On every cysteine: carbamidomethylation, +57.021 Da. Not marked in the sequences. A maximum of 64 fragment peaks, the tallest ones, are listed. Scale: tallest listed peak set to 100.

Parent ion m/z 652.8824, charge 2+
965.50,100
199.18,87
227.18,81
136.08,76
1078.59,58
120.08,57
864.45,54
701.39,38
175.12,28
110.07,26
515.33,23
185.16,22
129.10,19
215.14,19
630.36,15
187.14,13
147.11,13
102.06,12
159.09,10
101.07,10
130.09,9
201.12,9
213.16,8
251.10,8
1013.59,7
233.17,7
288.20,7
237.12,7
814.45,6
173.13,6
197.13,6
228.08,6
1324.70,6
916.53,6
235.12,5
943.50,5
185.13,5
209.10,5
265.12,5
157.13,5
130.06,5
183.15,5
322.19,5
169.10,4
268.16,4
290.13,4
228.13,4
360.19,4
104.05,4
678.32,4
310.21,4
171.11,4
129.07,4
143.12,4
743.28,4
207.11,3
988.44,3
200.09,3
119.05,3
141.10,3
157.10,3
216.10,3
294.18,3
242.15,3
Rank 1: LLITYADNILR (0.99)
Mods: none
Elemental formula: C60H101N15O17
Monoisotopic mass: 1303.7500 Da
Share of listed intensity explained: 63%
Protein match: Peptide-N(4)-(N-acetyl-beta-glucosaminyl)asparagine amidase (ngly1, Q503I8)
Residues: 24-34
Observed mass: 1303.750 Da
Order not shown by the fragments: N8-I9
Interpreted peaks: {"175.12": "y(1)", "288.20": "y(2)", "515.33": "y(4)", "630.36": "y(5)", "701.39": "y(6)", "864.45": "y(7)", "965.50": "y(8)", "1078.59": "y(9)", "227.18": "b(2)", "199.18": "a(2)", "187.14": "int(IT-CO)", "197.13": "int(IT-H2O)", "215.14": "int(IT)", "228.13": "int(NI)", "237.12": "int(TY-CO)", "265.12": "int(TY)", "136.08": "immonium Y"}

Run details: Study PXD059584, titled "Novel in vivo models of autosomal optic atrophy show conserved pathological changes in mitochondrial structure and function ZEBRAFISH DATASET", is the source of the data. The sample derives from Danio rerio. Sample conditions: material: larval heads. Peptides were generated by digestion with trypsin. Analysis was carried out on Q Exactive. Where isotope peaks gave a fragment's charge, it was converted to its singly charged m/z.